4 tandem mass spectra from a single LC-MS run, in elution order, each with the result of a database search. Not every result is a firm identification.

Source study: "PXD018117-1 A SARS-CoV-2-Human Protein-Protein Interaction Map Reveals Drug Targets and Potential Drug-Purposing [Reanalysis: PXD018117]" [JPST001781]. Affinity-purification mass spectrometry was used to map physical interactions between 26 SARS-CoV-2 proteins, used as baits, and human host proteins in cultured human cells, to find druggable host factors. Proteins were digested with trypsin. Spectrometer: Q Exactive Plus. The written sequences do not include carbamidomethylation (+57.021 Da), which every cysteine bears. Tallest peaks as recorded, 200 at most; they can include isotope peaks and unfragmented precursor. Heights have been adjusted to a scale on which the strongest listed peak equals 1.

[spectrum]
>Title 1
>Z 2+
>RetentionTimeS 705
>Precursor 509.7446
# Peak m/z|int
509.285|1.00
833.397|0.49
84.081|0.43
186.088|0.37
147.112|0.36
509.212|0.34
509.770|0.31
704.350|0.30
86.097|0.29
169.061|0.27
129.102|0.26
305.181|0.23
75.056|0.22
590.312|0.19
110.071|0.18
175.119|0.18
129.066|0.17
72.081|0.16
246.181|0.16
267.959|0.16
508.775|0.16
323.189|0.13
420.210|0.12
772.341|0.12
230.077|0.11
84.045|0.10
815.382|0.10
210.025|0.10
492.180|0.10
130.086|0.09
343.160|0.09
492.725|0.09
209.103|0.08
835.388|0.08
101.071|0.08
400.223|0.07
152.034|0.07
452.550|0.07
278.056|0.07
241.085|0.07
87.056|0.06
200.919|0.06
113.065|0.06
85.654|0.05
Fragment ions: E-H2O immonium at 84.045 | K-NH3 immonium at 84.081 | L/I immonium at 86.097 | N immonium at 87.056 | Q immonium at 101.071 | y1-H2O at 129.102 | y1-NH3 at 130.086 | y1 at 147.112 | b2-NH3 at 169.061 | b2 at 186.088 | y3 at 305.181 | internal GLDG at 343.160 | y4 at 420.210 | y6 at 590.312 | y7 at 704.350 | y8-H2O at 815.382 | y8 at 833.397
Interpretation: GQENGLDGTK
Estimated confidence: 0.95
Elemental formula: C40H67N13O18
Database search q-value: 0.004

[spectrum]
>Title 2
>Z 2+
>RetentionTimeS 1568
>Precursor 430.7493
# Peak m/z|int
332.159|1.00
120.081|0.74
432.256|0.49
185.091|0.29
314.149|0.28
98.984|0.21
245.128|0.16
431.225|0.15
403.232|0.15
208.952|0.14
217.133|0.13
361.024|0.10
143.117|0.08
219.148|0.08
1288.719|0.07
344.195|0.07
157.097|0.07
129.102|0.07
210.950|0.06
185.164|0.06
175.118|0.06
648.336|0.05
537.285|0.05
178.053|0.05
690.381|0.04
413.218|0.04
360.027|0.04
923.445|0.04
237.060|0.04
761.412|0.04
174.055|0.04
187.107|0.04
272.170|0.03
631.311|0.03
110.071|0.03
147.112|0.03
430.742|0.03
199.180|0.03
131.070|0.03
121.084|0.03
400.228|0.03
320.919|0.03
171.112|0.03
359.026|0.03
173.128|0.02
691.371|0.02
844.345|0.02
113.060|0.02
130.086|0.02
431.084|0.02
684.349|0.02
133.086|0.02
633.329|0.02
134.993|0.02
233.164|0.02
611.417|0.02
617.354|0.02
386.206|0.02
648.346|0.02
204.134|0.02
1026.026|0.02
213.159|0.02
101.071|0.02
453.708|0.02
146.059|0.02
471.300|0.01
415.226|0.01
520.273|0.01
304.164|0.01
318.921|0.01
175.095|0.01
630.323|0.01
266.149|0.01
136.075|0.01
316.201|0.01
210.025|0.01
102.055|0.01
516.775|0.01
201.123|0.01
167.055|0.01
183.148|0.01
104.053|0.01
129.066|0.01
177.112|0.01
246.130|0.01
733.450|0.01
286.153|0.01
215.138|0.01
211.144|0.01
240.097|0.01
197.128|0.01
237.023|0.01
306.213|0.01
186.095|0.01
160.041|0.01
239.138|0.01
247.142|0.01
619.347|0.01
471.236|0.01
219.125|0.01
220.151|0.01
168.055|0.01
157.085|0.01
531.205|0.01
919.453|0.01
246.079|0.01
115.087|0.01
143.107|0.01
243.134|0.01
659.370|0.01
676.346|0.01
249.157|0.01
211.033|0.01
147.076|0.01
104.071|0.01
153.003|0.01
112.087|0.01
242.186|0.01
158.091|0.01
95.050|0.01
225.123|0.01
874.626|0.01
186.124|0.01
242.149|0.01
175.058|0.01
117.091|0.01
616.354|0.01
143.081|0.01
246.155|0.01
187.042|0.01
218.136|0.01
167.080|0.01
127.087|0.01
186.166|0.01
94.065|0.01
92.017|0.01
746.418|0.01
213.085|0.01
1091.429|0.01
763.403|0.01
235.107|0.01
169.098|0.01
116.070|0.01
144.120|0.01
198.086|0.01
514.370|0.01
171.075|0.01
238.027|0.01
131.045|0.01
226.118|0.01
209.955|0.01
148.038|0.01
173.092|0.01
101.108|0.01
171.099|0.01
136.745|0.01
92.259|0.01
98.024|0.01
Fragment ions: Q immonium at 101.071 | K immonium at 101.108 | E immonium at 102.055 | M immonium at 104.053 | y1-H2O at 129.102 | y1-NH3 at 130.086 | y1 at 147.112 | a2 at 185.164 | a2 13C at 186.166 | b2 at 213.159 | y4 at 520.273 | y5-H2O at 630.323 | y5-NH3 at 631.311 | y5 at 648.336 | y6 at 761.412
Interpretation: VLQMLEK
Estimated confidence: 0.55

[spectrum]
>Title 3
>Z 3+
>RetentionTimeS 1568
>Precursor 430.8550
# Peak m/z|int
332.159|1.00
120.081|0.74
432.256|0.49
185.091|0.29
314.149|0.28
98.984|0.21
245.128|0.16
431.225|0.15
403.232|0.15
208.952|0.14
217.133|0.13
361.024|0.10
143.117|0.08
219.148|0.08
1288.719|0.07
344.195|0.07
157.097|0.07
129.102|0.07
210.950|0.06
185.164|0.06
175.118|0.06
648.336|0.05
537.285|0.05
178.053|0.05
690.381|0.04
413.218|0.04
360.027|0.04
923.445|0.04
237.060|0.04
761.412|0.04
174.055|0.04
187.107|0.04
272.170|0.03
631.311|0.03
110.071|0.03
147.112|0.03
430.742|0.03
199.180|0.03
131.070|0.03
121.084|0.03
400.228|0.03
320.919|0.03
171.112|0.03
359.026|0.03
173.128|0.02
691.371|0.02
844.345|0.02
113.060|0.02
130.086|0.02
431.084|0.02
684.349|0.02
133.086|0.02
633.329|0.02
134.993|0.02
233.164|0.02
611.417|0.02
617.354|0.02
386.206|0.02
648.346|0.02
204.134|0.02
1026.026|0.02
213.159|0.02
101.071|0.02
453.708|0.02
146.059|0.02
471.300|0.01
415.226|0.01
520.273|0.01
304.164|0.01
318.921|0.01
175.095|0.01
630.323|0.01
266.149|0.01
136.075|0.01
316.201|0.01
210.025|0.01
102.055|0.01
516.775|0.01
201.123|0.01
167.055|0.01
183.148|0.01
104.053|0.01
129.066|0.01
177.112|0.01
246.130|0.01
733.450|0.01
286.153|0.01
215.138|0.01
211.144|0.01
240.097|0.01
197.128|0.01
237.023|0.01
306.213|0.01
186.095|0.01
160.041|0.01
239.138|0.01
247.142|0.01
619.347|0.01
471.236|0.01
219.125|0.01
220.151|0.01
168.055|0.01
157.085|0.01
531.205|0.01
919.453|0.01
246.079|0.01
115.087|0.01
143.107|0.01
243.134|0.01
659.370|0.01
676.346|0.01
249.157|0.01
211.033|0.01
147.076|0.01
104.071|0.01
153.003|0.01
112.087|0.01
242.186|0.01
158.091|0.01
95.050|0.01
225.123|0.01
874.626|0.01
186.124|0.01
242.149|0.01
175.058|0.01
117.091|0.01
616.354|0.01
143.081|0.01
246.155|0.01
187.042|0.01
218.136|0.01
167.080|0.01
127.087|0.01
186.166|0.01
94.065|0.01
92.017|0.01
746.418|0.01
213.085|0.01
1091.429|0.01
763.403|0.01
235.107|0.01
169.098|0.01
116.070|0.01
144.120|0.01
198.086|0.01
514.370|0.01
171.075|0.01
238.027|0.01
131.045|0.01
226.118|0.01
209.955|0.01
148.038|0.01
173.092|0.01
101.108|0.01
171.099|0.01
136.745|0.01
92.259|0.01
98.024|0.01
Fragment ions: none made
Interpretation: no confident match

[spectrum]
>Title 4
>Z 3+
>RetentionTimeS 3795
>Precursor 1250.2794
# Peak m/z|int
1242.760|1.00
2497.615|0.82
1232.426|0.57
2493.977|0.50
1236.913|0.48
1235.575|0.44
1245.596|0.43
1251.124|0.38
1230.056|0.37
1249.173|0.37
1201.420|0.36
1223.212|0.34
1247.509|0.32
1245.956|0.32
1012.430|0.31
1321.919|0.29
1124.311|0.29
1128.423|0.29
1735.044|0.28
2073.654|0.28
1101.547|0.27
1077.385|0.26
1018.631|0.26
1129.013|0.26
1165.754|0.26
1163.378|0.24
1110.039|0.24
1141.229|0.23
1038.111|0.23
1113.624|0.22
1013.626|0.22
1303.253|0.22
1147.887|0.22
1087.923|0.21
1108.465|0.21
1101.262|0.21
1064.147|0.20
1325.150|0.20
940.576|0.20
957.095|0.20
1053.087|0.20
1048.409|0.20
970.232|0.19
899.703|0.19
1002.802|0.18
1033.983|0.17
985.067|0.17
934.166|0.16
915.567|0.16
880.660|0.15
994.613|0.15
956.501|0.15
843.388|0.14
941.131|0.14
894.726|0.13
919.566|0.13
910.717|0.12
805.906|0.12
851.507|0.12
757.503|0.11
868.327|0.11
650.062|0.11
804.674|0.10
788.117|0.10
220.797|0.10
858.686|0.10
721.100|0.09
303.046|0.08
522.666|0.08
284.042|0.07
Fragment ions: none made
Interpretation: unassigned